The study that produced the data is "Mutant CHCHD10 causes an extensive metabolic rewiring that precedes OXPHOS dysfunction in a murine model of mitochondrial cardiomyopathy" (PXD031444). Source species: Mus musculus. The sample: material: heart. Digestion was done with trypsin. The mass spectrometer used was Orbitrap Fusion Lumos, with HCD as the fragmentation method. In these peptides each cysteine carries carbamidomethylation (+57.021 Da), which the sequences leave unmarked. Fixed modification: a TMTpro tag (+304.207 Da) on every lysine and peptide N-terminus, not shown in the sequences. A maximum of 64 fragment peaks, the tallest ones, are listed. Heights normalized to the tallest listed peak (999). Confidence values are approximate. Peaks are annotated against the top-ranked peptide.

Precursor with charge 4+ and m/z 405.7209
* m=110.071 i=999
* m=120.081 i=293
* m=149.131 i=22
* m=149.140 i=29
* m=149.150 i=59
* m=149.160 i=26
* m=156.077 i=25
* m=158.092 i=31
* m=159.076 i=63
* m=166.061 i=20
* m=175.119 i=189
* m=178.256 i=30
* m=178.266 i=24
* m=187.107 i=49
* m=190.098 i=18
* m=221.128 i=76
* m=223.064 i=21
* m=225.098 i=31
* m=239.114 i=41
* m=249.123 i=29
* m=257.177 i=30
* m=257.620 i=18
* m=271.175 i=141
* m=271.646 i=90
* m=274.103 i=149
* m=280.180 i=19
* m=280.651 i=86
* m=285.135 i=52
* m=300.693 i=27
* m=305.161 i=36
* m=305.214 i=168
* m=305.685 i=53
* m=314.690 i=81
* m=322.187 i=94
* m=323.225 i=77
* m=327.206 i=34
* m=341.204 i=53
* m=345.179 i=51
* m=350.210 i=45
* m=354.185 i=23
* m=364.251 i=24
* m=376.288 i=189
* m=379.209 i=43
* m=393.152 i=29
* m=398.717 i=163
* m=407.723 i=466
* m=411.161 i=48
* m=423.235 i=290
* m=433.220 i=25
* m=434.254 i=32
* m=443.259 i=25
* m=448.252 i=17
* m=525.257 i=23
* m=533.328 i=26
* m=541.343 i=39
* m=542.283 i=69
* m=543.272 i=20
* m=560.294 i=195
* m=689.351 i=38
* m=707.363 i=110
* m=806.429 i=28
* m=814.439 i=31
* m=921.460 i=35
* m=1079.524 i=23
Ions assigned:
ion	m/z
y1	175.119
y2	322.187
y3	423.235
y4	560.294
y4^2	280.651
y5	707.363
y5^2	354.185
y6	806.429
y7	921.460
y9	1079.524
b2	541.343
b2^2	271.175
b3^2	314.690
b4^2	350.210
b5	814.439
b5^2	407.723
y1-NH3	158.092
y2-NH3	305.161
y4-H2O	542.283
y4-NH3	543.272
y4-H2O^2	271.646
y5-H2O	689.351
y5-H2O^2	345.179
b3-H2O^2	305.685
b4-H2O^2	341.204
b5-H2O^2	398.717
b6-H2O^2	448.252
a1	376.288
internal SA	159.076
internal TF-CO	221.128
internal HS	225.098
internal HT	239.114
internal TF	249.123
internal SAD	274.103
internal FH	285.135
internal HSAD	411.161
H immonium	110.071
F immonium	120.081
cleaved tag	305.214
Peptide: VHSADVFHTFR [0.99]
Modified residues: only the fixed ones; Chemical formula: C68[13C]7H111N19[15N]2O19; Theoretical neutral mass: 1618.8541 Da; Mass error: +0.3 ppm; Matched intensity: 86%; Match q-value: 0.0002; Species: Mus musculus; Neutral mass: 1618.854 Da; Stretches of unproven order: V1-H2